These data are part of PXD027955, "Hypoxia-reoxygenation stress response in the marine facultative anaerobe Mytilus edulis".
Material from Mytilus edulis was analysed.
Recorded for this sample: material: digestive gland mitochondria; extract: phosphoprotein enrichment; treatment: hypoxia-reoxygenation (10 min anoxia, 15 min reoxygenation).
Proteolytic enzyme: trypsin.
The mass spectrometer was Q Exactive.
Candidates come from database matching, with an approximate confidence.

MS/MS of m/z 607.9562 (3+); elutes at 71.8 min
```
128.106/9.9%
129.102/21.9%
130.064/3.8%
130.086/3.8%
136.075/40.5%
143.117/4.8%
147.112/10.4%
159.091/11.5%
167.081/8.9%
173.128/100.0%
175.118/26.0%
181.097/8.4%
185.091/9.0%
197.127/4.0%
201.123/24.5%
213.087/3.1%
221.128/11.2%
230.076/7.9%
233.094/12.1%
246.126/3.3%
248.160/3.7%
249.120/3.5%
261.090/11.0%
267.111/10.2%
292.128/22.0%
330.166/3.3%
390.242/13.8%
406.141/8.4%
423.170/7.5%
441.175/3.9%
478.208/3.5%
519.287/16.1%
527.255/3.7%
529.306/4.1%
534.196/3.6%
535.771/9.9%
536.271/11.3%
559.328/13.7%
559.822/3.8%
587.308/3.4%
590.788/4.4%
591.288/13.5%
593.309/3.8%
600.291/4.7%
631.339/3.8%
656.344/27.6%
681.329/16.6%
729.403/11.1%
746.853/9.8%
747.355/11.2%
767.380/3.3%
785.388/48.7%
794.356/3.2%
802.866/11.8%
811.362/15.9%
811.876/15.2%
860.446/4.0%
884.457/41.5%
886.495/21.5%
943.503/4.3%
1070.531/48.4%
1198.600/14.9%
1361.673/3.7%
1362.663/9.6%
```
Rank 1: TVEMYQWVEHESKR [high]
Mods: none
Elemental formula: C80H120N22O25S
Theoretical neutral mass: 1820.8516 Da
Intensity explained: 70%
Backbone bonds with an ion: 11 of 13
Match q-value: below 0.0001
Precursor neutral mass: 1820.847 Da
Residues whose order the peaks leave open: T1-V2, S12-K13
Assignments:
175.118 y1
390.242 y3
519.287 y4
656.344 y5
785.388 y6
884.457 y7
1070.531 y8
535.771 y8++
1198.600 y9
1361.673 y10
681.329 y10++
746.853 y11++
811.362 y12++
201.123 b2
330.166 b3
767.380 y6-H2O
527.255 y8-NH3++
590.788 y9-H2O++
591.288 y9-NH3++
802.866 y12-NH3++
173.128 a2
233.094 internal EM-CO
261.090 internal EM
292.128 internal YQ
423.170 internal MYQ
478.208 internal YQW
136.075 Y immonium
159.091 W immonium
536.271 y8++ M+1
747.355 y11++ M+1